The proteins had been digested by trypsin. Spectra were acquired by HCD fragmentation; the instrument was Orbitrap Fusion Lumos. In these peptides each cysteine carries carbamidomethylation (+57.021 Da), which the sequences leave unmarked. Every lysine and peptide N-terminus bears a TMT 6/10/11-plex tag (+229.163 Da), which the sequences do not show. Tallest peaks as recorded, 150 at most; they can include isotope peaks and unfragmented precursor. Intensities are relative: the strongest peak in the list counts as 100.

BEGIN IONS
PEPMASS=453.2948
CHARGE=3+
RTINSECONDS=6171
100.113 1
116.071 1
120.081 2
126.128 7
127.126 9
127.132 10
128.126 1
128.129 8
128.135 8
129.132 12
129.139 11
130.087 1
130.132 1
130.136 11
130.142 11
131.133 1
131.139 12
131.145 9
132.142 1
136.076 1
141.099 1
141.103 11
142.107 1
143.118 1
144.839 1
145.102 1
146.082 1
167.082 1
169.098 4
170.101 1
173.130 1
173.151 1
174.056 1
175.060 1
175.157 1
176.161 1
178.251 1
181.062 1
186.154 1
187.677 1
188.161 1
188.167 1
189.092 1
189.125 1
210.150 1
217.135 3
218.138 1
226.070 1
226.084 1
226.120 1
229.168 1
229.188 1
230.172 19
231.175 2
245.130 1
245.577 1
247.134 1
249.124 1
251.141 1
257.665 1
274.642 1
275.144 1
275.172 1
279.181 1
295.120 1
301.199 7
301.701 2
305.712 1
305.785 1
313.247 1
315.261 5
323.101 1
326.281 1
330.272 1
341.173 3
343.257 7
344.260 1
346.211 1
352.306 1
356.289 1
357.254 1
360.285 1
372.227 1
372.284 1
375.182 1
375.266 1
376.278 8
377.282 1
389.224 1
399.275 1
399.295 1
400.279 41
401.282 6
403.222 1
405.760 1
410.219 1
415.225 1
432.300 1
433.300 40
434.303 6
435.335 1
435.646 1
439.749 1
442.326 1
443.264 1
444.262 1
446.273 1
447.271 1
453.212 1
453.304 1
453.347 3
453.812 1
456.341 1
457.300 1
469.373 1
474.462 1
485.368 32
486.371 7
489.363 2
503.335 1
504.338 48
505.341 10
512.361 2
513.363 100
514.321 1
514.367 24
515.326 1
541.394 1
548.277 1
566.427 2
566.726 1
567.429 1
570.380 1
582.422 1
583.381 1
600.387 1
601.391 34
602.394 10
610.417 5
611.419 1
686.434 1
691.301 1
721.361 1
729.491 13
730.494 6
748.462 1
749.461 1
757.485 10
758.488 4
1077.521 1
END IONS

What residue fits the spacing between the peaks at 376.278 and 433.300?
Difference 57.022, in line with glycine (G) (residue mass 57.021).

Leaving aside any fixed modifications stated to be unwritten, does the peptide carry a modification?
Nope.

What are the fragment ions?
376.278 = y1 +K; 433.300 = y2 +G; 504.338 = y3 +A; 601.391 = y4 +P; 301.199 = y4^2; 748.462 = y5 +F; 343.257 = b1 +L; 400.279 = b2 +G; 513.363 = b3 +L; 610.417 = b4 +P; 757.485 = b5 +F; 583.381 = y4-18; 315.261 = a1; 372.284 = a2; 485.368 = a3; 582.422 = a4; 729.491 = a5; 141.103 = internal PA-28; 169.098 = internal PA; 217.135 = internal PF-28; 226.120 = internal PAG; 245.130 = internal PF; 120.081 = F immonium; 230.172 = cleaved tag; 126.128 = reporter ion; 127.126 = reporter ion; 127.132 = reporter ion; 128.126 = reporter ion; 128.129 = reporter ion; 128.135 = reporter ion; 129.132 = reporter ion; 129.139 = reporter ion; 130.132 = reporter ion; 130.136 = reporter ion; 130.142 = reporter ion; 131.133 = reporter ion; 131.139 = reporter ion; 131.145 = reporter ion; 132.142 = reporter ion 13C; 142.107 = internal PA-28 13C; 170.101 = internal PA 13C; 218.138 = internal PF-28 13C; 231.175 = cleaved tag 13C; 301.701 = y4^2 13C; 344.260 = b1 13C; 377.282 = y1 13C; 401.282 = b2 13C; 434.303 = y2 13C; 486.371 = a3 13C; 505.341 = y3 13C; 514.367 = b3 13C; 602.394 = y4 13C; 611.419 = b4 13C; 730.494 = a5 13C; 749.461 = y5 13C; 758.488 = b5 13C

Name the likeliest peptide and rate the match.
LGLPFPAGK
Confidence in the match: 99%

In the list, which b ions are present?
b1, b2, b3, b4 and b5.